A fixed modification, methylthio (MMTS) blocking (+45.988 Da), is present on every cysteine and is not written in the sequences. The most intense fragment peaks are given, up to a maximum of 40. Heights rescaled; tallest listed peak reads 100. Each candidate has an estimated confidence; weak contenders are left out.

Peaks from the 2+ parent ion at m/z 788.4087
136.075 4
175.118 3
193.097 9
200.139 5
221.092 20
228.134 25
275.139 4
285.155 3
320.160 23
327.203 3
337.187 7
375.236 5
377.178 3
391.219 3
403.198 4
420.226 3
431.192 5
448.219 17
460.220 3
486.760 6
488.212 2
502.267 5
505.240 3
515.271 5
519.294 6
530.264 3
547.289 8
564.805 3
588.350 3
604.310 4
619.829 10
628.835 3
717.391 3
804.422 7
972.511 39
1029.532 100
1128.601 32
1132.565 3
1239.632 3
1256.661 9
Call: GYVQVGPASENVSLR
Est. probability: 0.99
Modifications: none
Elemental formula: C68H110N20O23
Precursor mass error: -1.5 ppm
Intensity explained: 91%
Order not shown by the fragments: G1-Y2, P7-A8, N11-V12, S13-L14
Matched peaks:
136.075 4 immonium Y
175.118 3 y1
193.097 9 a2
200.139 5 int(VQ-CO)
221.092 20 b2
228.134 25 int(VQ)
275.139 4 ?
285.155 3 int(QVG)
320.160 23 b3
327.203 3 int(VQV)
337.187 7 ?
375.236 5 y3
377.178 3 ?
391.219 3 ?
403.198 4 ?
420.226 3 a4
431.192 5 b4-NH3
448.219 17 b4
460.220 3 ?
486.760 6 y9(2+)
488.212 2 ?
502.267 5 ?
505.240 3 ?
515.271 5 y10(2+)
519.294 6 a5
530.264 3 b5-NH3
547.289 8 b5
564.805 3 y11(2+)
588.350 3 y5
604.310 4 b6
619.829 10 y12-H2O(2+)
628.835 3 y12(2+)
717.391 3 y6
804.422 7 y7
972.511 39 y9
1029.532 100 y10
1128.601 32 y11
1132.565 3 ?
1239.632 3 y12-NH3
1256.661 9 y12

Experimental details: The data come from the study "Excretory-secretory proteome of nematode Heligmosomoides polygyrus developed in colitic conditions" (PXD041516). Organism(s): Heligmosomoides polygyrus bakeri. The sample: material: excretory-secretory products; time: L4 stage (6 days post infection). The proteins had been digested by trypsin. Data acquired on LTQ Orbitrap Elite.